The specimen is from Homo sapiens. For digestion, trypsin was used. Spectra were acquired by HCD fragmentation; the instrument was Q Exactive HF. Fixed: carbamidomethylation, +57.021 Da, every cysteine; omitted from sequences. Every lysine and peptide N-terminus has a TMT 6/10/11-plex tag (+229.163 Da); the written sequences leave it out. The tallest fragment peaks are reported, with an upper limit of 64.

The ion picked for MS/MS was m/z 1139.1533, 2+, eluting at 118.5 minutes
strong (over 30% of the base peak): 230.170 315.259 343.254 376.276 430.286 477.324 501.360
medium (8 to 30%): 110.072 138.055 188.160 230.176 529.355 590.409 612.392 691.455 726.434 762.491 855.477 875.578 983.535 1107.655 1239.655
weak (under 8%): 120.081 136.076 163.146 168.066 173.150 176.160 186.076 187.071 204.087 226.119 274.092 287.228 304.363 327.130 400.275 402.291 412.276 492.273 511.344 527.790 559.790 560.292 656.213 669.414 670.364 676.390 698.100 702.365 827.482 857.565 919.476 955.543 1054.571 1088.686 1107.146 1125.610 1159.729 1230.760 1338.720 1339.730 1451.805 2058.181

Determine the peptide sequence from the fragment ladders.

The precursor's neutral mass is 2276.292 Da, given m/z 1139.1533 and charge 2+.

y ladder, read from the C-terminal end, beginning with water plus a proton (19.018):
y1 376.276: +357.258 = K(+229.16)
y2 477.324: +101.048 = T
y3 590.409: +113.085 = L/I
y4 691.455: +101.046 = T
y5 762.491: +71.036 = A
y6 875.578: +113.087 = L/I
y8 1088.686: +213.108 = tentatively G + R, or N + V, order unknown
y9 1159.729: +71.043 = A
y10 1230.760: +71.031 = A
Last y ion to whole peptide (MH+): 1046.54 = a gap, not read here

b series, read from the N-terminus, beginning at a proton (1.007):
b1 343.254: +342.247 = L/I with the terminal +229.16
b2 430.286: +87.032 = S
b3 529.355: +99.069 = V
b4 676.390: +147.035 = M(+15.99)
b? 919.476: +243.086 = tentatively D + Q, or E + N, or G + W, order unknown

Across the two ladders, b 919.476 to the complement of y 1230.760: 128.07 = Q

So far the sequence reads LSVM(ox)(243.086 Da)QAA(213.108 Da)LATLTK, with masses in place of the unread parts. I and L are not distinguished.

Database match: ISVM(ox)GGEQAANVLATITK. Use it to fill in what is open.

243.086 Da is GGE, whose residues add up to 243.086.
213.108 Da is NV, whose residues add up to 213.111.
Its calculated mass is 2276.282 Da, and the precursor gives 2276.292.

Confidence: 99%
Annotated peaks:
- 230.170: cleaved tag
- 501.360: a(3)
- 430.286: b(2)
- 315.259: a(1)
- 343.254: b(1)
- 477.324: y(2)
- 376.276: y(1)
- 529.355: b(3)
- 762.491: y(5)
- 691.455: y(4)
- 590.409: y(3)
- 983.535: b(8)-CH4SO
- 875.578: y(6)
- 855.477: b(7)-CH4SO
- 1239.655: b(11)-CH4SO
- 612.392: b(4)-CH4SO
- 726.434: b(6)-CH4SO
- 1054.571: b(9)-CH4SO
- 402.291: a(2)
- 412.276: b(2)-H2O
- 511.344: b(3)-H2O
- 1230.760: y(10)
- 1159.729: y(9)
- 1107.146: p-CH4SO++
- 1125.610: b(10)-CH4SO
- 1339.730: b(12)-CH4SO iso1
- 669.414: b(5)-CH4SO
- 1338.720: b(12)-CH4SO
- 1451.805: b(13)-CH4SO
- 1088.686: y(8)
- 919.476: b(7)
- 676.390: b(4)
- 187.071: internal GE
- 857.565: y(6)-H2O